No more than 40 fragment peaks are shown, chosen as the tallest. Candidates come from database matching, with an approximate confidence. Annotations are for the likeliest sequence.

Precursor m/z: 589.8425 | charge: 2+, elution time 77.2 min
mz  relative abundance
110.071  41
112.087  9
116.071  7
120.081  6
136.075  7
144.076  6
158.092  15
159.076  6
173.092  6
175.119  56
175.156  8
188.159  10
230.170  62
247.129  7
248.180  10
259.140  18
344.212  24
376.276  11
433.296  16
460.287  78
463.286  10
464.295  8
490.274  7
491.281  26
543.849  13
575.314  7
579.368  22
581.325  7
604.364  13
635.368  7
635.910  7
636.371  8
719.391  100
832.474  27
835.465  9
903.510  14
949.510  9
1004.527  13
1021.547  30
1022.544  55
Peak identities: 175.12 = y1+ +R, 460.29 = y4+ +LAT, 575.31 = y5+ +D, 835.47 = y7+ +FI, 344.21 = b1+ +(+229.16)-N, 491.28 = b2+ +F, 604.36 = b3+ +I, 719.39 = b4+ +D, 832.47 = b5+ +L, 903.51 = b6+ +A, 158.09 = y1-NH3+, 259.14 = y2-NH3+, 463.29 = a2+, 581.33 = precursor-NH3++, 173.09 = int AT, 112.09 = imm(R-NH3), 120.08 = imm(F), 230.17 = whole tag
ID: (+229.16)-NFIDLATR
Confidence: confident
Also possible: none close
Molecular formula: C50[13C]4H88N13[15N]O15
Theoretical neutral mass: 1177.6658 Da
Intensity explained: 61%
Cleavages seen: 7 of 7
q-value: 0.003
Species: Plasmodium falciparum
Precursor neutral mass: 1177.670 Da
Order taken from the database: none

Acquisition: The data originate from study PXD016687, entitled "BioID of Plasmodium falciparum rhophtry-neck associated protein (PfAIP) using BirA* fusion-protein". Sample organism: Plasmodium falciparum. Experimental condition: material: schizont-infected erythrocytes; genotype: PfAIP-2xFKBP-GFP with mCherry-FRB-BirA* ligase; extract: streptavidin enrichment of biotinylated proteins; method: TMT labelling, nanoLC-MS/MS Q Exactive Plus, positive DDA; mixed samples: rapalog-treated and untreated. The proteins were cleaved with trypsin.